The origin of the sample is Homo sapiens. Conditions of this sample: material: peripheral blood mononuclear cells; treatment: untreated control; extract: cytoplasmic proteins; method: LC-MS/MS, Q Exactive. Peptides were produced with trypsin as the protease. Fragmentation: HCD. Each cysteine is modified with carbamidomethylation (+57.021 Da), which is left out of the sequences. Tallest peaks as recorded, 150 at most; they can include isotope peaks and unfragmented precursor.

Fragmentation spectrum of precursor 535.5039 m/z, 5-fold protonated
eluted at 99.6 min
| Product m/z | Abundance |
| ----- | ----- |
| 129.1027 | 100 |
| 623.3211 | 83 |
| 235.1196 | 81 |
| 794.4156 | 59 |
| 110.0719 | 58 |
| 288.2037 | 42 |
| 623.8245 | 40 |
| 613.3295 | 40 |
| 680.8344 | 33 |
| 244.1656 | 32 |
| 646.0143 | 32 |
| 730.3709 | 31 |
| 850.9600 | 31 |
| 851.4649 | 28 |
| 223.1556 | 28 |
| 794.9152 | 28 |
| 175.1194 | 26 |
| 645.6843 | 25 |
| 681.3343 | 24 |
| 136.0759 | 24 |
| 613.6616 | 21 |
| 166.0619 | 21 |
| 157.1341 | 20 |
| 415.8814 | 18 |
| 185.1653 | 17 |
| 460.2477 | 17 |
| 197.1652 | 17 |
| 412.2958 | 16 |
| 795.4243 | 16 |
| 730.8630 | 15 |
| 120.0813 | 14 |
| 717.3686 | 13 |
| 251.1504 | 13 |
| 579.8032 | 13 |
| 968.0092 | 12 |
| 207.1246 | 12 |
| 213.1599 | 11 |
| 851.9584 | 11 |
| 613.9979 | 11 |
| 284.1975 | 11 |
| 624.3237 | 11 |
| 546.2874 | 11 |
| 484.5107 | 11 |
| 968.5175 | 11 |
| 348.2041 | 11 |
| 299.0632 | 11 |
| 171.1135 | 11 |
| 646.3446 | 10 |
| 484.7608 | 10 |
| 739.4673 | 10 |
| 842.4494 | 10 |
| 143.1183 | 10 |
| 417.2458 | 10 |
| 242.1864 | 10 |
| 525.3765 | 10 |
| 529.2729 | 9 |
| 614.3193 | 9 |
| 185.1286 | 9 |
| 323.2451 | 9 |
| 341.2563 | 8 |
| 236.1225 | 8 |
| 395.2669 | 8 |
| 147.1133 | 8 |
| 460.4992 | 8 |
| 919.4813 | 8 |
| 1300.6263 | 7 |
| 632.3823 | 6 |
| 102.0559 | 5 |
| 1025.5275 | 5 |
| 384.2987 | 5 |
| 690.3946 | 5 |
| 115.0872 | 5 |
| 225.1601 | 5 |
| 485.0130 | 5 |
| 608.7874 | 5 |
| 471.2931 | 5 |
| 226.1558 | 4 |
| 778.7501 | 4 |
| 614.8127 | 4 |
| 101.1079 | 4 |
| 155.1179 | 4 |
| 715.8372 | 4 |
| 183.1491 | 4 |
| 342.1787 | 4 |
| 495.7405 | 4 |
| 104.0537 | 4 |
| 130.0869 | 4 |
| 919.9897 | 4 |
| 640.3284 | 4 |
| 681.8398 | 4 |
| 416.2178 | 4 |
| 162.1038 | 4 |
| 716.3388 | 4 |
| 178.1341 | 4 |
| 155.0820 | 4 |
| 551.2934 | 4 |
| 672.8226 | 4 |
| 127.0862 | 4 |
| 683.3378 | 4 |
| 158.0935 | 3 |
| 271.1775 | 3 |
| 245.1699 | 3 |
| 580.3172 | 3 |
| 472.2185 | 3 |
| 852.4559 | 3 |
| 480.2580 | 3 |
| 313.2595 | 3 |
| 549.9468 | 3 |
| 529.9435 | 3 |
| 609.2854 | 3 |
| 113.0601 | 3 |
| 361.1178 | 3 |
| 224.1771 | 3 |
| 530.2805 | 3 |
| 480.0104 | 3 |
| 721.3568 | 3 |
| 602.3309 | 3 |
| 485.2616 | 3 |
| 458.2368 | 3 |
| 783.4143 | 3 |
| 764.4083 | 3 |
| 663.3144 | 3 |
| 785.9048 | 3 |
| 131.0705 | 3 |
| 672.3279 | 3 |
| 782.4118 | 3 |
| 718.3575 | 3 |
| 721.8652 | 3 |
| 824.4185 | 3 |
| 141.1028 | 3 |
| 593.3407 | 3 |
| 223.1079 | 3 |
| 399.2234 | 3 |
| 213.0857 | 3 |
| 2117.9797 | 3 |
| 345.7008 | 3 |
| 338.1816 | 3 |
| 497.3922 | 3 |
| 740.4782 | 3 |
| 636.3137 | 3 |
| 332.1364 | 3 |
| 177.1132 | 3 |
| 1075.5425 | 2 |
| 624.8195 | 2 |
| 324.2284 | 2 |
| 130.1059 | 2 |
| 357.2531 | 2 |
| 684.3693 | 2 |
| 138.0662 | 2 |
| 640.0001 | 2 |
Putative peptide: KLVAIVDPHIKVDSGYRVHEELR [99%]
Precursor error: +2.6 ppm | Measured neutral mass: 2672.483 Da
Fragment annotation: a1 101.1079 | imm. E 102.0559 | imm. H 110.0719 | imm. Y 136.0759 | int VA-CO 143.1183 | int AI-CO 157.1341 | y1-NH3 158.0935 | int VA 171.1135 | y1 175.1194 | int AI 185.1286 | int LV-CO 185.1653 | int PH-CO 207.1246 | int DP 213.0857 | int LV 213.1599 | int HI-CO 223.1556 | b2-H2O 224.1771 | b2-NH3 225.1601 | int PH 235.1196 | int PH isotope 236.1225 | b2 242.1864 | int HI 251.1504 | y2-NH3 271.1775 | int LVA 284.1975 | y2 288.2037 | a3 313.2595 | b3-H2O 323.2451 | b3-NH3 324.2284 | b3 341.2563 | y5++ 342.1787 | int PHI 348.2041 | a4 384.2987 | b4-NH3 395.2669 | int AIVD 399.2234 | b4 412.2958 | y10+++ 415.8814 | y10+++ isotope 416.2178 | y3 417.2458 | b5 525.3765 | y13+++ 529.9435 | y13+++ isotope 530.2805 | y4 546.2874 | y8++ 551.2934 | y9++ 579.8032 | y15+++ 613.3295 | y15+++ isotope 613.6616 | y15+++ 2nd isotope 613.9979 | y10-H2O++ 614.3193 | y10-NH3++ 614.8127 | y10++ 623.3211 | y10++ isotope 623.8245 | y10++ 2nd isotope 624.3237 | y10++ 3rd isotope 624.8195 | y16+++ 645.6843 | y16+++ isotope 646.0143 | y16+++ 2nd isotope 646.3446 | y11-NH3++ 672.3279 | y11++ 680.8344 | y11++ isotope 681.3343 | y11++ 2nd isotope 681.8398 | y5 683.3378 | int PHIKVD 690.3946 | y12-H2O++ 721.3568 | y12-H2O++ isotope 721.8652 | y12++ 730.3709 | b7 739.4673 | y6-H2O 764.4083 | y6 782.4118 | y6 isotope 783.4143 | y13-NH3++ 785.9048 | y13++ 794.4156 | y13++ isotope 794.9152 | y14-NH3++ 842.4494 | y14++ 850.9600 | y14++ isotope 851.4649 | y15++ 919.4813 | y15++ isotope 919.9897 | y16++ 968.0092 | y16++ isotope 968.5175 | y17++ 1025.5275